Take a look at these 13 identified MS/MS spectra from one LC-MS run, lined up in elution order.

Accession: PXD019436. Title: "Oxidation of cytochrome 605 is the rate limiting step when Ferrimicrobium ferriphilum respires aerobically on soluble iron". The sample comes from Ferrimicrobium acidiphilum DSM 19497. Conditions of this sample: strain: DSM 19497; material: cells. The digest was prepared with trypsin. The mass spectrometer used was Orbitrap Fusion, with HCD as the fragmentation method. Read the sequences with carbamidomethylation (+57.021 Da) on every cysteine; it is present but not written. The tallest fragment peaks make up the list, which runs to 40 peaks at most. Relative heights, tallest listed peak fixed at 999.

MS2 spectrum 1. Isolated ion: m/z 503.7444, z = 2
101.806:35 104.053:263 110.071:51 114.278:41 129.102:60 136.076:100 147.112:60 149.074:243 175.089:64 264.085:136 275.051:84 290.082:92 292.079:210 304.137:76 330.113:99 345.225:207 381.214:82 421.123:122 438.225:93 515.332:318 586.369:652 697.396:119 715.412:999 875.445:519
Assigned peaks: y3+ +LGR (345.225) | y5+ +GL (515.332) | y6+ +A (586.369) | y7+ +E (715.412) | y8+ +C (875.445) | y8++ (438.225) | b2+ +MC (292.079) | b3+ +E (421.123) | y7-H2O+ (697.396) | a2+ (264.085) | CE internal (290.082) | immonium M (104.053)
Assignment: MCEAGLLGR (prob. 0.99)
Molecular formula: C40H71N13O13S2
Monoisotopic mass: 1005.4736 Da
Share of listed intensity explained: 79%
Bond coverage: 5 of 8
From protein: 3-hydroxybutyryl-CoA dehydrogenase (fadB21, A0A0D8FYK9)
Location: 266-274

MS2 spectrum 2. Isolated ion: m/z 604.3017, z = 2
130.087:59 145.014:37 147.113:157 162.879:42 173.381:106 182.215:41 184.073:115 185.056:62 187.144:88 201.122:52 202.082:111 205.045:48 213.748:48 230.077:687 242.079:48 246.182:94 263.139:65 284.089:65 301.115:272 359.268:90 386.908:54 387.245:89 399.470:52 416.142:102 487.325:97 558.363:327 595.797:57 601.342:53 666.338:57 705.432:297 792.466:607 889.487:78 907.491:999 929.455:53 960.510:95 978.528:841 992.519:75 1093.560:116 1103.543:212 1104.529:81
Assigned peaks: y1+ +K (147.113) | y2+ +V (246.182) | y3+ +L (359.268) | y4+ +Q (487.325) | y5+ +A (558.363) | y6+ +F (705.432) | y7+ +S (792.466) | y8+ +D (907.491) | y9+ +A (978.528) | y10+ +D (1093.560) | b2+ +ND (230.077) | b3+ +A (301.115) | b4+ +D (416.142) | y1-NH3+ (130.087) | y8-H2O+ (889.487) | y9-H2O+ (960.510) | b3-NH3+ (284.089) | a2+ (202.082)
Assignment: NDADSFAQLVK (prob. 0.99)
Molecular formula: C52H82N14O19
Monoisotopic mass: 1206.5881 Da
Share of listed intensity explained: 77%
Bond coverage: 10 of 10
From protein: PspA-associated domain-containing protein (FEAC_03820, A0A0D8FYD5)
Location: 306-316

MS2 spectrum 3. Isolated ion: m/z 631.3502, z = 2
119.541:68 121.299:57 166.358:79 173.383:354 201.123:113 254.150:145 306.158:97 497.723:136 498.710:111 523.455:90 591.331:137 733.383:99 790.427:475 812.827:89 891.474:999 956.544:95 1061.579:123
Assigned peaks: y5+ (591.331) | y8+ +GAA (790.427) | y9+ +T (891.474) | y11+ +AV (1061.579) | b2+ +LS (201.123) | b3-H2O+ (254.150)
Assignment: LSAVTGAAMVVSR (prob. 0.90)
Molecular formula: C53H96N16O17S
Monoisotopic mass: 1260.6860 Da
Share of listed intensity explained: 61%
Bond coverage: 4 of 12
From protein: Hyaluronan synthase (hyaD2, A0A0D8FWF3)
Location: 578-590

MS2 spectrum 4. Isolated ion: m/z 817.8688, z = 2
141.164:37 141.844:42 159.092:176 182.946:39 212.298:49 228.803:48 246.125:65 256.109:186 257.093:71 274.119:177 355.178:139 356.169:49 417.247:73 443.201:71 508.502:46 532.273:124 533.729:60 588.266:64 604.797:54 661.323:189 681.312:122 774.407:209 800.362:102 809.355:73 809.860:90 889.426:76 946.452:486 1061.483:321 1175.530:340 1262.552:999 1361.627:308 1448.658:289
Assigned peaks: y3+ +LER (417.247) | y4+ +D (532.273) | y5+ +E (661.323) | y6+ +L (774.407) | y7+ +D (889.426) | y8+ +G (946.452) | y9+ +D (1061.483) | y10+ +N (1175.530) | y10++ (588.266) | y11+ +S (1262.552) | y12+ +V (1361.627) | y12++ (681.312) | y13+ +S (1448.658) | b2+ +WS (274.119) | b2-H2O+ (256.109) | b3-H2O+ (355.178) | a2+ (246.125) | parent-NH3++ (809.355) | immonium W (159.092) | parent-NH3++ isotope (809.860)
Assignment: WSVSNDGDLEDLER (prob. 0.99)
Molecular formula: C68H103N19O28
Monoisotopic mass: 1633.7220 Da
Share of listed intensity explained: 87%
Bond coverage: 11 of 13
From protein: Dephospho-CoA kinase (coaE, A0A0D8FRL1)
Location: 179-192

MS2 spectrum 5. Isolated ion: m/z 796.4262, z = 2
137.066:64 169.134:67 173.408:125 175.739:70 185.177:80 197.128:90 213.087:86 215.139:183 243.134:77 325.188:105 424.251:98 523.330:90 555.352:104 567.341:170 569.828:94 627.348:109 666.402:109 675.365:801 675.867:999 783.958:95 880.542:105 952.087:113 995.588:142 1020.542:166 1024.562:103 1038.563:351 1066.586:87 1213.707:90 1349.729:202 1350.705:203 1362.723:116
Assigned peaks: y5+ (567.341) | y6+ +V (666.402) | y8+ +TL (880.542) | y10+ +AD (1066.586) | y13+ +PDA (1349.729) | y13++ (675.365) | b2+ +EI (243.134) | a2+ (215.139) | y13++ isotope (675.867)
Assignment: EIPDAADTLVHLAAR (prob. 0.90)
Molecular formula: C69H114N20O23
Monoisotopic mass: 1590.8366 Da
Share of listed intensity explained: 52%
Bond coverage: 5 of 14
From protein: UDP-glucose 4-epimerase (galE, A0A0D8FXQ9)
Location: 75-89

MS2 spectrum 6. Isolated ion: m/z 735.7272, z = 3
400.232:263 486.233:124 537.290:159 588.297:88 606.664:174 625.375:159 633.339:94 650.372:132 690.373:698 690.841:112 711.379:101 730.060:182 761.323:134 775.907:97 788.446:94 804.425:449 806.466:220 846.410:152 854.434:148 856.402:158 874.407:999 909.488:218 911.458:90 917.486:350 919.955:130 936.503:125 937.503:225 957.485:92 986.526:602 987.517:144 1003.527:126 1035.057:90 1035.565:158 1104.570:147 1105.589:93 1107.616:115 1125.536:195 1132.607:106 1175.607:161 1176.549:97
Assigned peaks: y9+ (1003.527) | y10+ +T (1104.570) | y11+ +A (1175.607) | y11++ (588.297) | b7+ (625.375) | b8+ +Y (788.446) | b9+ +E (917.486) | b19++ (986.526) | b16-NH3++ (804.425) | parent-NH3+++ (730.060)
Assignment: RAAGVVAYELATGDLHVFTSK (prob. 0.90)
Molecular formula: C99H157N27O30
Monoisotopic mass: 2204.1590 Da
Share of listed intensity explained: 29%
Bond coverage: 7 of 20
From protein: Succinate dehydrogenase flavoprotein subunit (sdhA, A0A0D8FVX5)
Location: 178-198

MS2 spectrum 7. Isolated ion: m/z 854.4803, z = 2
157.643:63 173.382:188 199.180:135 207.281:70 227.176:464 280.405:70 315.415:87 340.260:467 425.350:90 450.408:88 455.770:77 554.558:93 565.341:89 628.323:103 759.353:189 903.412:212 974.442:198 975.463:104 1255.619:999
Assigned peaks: y7+ (759.353) | y9+ +GS (903.412) | y10+ +A (974.442) | y13+ +PAL (1255.619) | b2+ +LL (227.176) | b3+ +L (340.260) | a2+ (199.180)
Assignment: LLLIPALAGSPEADEAK (prob. 0.90)
Molecular formula: C77H130N18O25
Monoisotopic mass: 1706.9455 Da
Share of listed intensity explained: 70%
Bond coverage: 6 of 16
From protein: Short chain dehydrogenase (FEAC_14700, A0A0D8FX30)
Location: 227-243

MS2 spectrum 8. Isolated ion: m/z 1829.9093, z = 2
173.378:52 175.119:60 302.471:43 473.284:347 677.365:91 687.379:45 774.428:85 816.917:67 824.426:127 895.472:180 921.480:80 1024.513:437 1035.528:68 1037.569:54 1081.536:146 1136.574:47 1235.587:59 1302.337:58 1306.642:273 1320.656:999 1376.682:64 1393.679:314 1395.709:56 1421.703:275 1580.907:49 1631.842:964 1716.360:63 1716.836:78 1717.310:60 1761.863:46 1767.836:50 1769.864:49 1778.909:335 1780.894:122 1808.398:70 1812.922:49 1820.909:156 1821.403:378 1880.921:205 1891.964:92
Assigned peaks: y1+ +R (175.119) | y4+ +NLA (473.284) | y6+ +VD (687.379) | y8+ +FS (921.480) | y9+ +N (1035.528) | y10+ +T (1136.574) | y12+ +PS (1320.656) | y13+ +T (1421.703) | y15+ +PL (1631.842) | y16+ +F (1778.909) | b7+ (677.365) | b8+ +F (824.426) | b9+ +A (895.472) | b10+ +E (1024.513) | b11+ +G (1081.536) | b14+ +PGA (1306.642) | b15+ +S (1393.679) | b18+ +PNY (1767.836) | b19+ +I (1880.921) | parent-H2O++ (1820.909) | parent-NH3++ (1821.403)
Assignment: VKGGTAYFAEGPGASPNYIFPLTPSTNFSVDNLAR (prob. 0.99)
Molecular formula: C167H248N42O51
Monoisotopic mass: 3657.8104 Da
Share of listed intensity explained: 82%
Bond coverage: 18 of 34
From protein: Periplasmic oligopeptide-binding protein (oppA, A0A0D8FXN5)
Location: 54-88

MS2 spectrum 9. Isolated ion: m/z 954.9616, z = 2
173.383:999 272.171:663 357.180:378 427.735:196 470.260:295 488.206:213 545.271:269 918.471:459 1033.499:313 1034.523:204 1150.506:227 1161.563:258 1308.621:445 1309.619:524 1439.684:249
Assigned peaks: y2+ +PR (272.171) | y8+ (918.471) | y9+ +D (1033.499) | y10+ +Q (1161.563) | y11+ +F (1308.621) | y12+ +M (1439.684) | b3+ +DLQ (357.180) | b4+ +L (470.260) | y11+ isotope (1309.619)
Assignment: DLQLMFQDPYASLDPR (prob. 0.90)
Molecular formula: C85H129N21O27S
Monoisotopic mass: 1907.9087 Da
Share of listed intensity explained: 63%
Bond coverage: 7 of 15
From protein: Glutathione import ATP-binding protein GsiA (gsiA2, A0A0D8FYC1)
Location: 436-451

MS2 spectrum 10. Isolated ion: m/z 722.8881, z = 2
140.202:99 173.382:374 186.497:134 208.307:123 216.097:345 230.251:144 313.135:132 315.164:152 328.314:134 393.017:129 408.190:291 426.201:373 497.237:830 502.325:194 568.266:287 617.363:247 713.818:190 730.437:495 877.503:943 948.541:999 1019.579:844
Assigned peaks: y4+ (502.325) | y6+ +LD (730.437) | y7+ +F (877.503) | y8+ +A (948.541) | y9+ +A (1019.579) | b4+ (426.201) | b5+ +A (497.237) | b4-H2O+ (408.190) | SQ internal (216.097) | VSQ internal (315.164)
Assignment: (-17.03)-QVSQAAFLDLLEK (prob. 0.90)
Molecular formula: C66H105N15O21
Monoisotopic mass: 1443.7609 Da
Share of listed intensity explained: 73%
Bond coverage: 5 of 12
From protein: Valine--tRNA ligase (valS, A0A0D8FVX9)
Location: 170-182

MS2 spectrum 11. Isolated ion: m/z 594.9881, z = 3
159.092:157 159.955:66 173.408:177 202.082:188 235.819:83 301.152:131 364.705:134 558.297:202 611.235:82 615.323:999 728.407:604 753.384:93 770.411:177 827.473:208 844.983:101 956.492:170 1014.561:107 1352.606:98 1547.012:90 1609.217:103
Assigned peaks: y5+ (558.297) | y6+ +G (615.323) | y7+ +L (728.407) | y7++ (364.705) | y8+ +V (827.473) | b2+ +SN (202.082) | b3+ +V (301.152) | b8+ (770.411) | b9+ +W (956.492) | b8-NH3+ (753.384) | immonium W (159.092)
Assignment: SNVVDALAWVLGAQSPR (prob. 0.90)
Molecular formula: C79H127N23O24
Monoisotopic mass: 1781.9424 Da
Share of listed intensity explained: 77%
Bond coverage: 7 of 16
From protein: Chromosome partition protein Smc (smc1, A0A0D8FW87)
Location: 38-54

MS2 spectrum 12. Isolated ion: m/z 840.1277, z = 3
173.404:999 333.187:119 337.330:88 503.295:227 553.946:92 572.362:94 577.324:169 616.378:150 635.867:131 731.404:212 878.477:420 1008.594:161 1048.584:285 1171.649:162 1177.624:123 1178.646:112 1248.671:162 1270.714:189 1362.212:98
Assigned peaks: y3+ +TGR (333.187) | y5+ +GI (503.295) | y6+ +L (616.378) | y7+ +D (731.404) | y8+ +F (878.477) | y10+ +GL (1048.584) | y11+ +E (1177.624) | y12+ +A (1248.671) | b9+ (1008.594) | b10+ +Y (1171.649) | b11+ +V (1270.714) | b11++ (635.867) | b10-H2O++ (577.324)
Assignment: VLRPQEIATYVAEGLFDLGITGR (prob. 0.90)
Molecular formula: C114H184N30O34
Monoisotopic mass: 2517.3591 Da
Share of listed intensity explained: 63%
Bond coverage: 10 of 22
From protein: ATP phosphoribosyltransferase (hisG, A0A0D8FT84)
Location: 48-70

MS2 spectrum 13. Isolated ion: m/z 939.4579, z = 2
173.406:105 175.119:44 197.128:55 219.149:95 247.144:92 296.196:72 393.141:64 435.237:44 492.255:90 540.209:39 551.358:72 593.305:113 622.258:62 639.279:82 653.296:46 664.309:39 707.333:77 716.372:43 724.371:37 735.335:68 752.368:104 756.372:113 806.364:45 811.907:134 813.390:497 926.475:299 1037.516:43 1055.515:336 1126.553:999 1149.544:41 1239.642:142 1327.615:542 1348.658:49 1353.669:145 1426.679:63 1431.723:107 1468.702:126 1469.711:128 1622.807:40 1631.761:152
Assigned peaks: y1+ +R (175.119) | y3+ +PY (435.237) | y4+ +G (492.255) | y5+ +T (593.305) | y6+ +Y (756.372) | y7+ +G (813.390) | y8+ +L (926.475) | y9+ +E (1055.515) | y10+ +A (1126.553) | y11+ +I (1239.642) | y12+ +N (1353.669) | y13+ +D (1468.702) | y14+ +Y (1631.761) | b2+ +VF (247.144) | b5+ +YDN (639.279) | b6+ +I (752.368) | y9-H2O+ (1037.516) | b5-NH3+ (622.258) | b6-NH3+ (735.335) | b7-NH3+ (806.364) | a2+ (219.149) | a6+ (724.371) | YDN internal (393.141) | FYDN internal (540.209) | y13+ isotope (1469.711)
Assignment: VFYDNIAELGYTGPYR (prob. 0.99)
Molecular formula: C88H124N20O26
Monoisotopic mass: 1876.8996 Da
Share of listed intensity explained: 73%
Bond coverage: 13 of 15
From protein: Bacterial extracellular solute-binding protein (FEAC_15970, A0A0D8FTR0)
Location: 360-375
Likely also present: ALAPVVPSEEEFSYALR, charge 2, m/z 939.49; its peaks: b6+ (551.358) | y11+ (1327.615) | y12+ (1426.679) | y14+ (1622.807)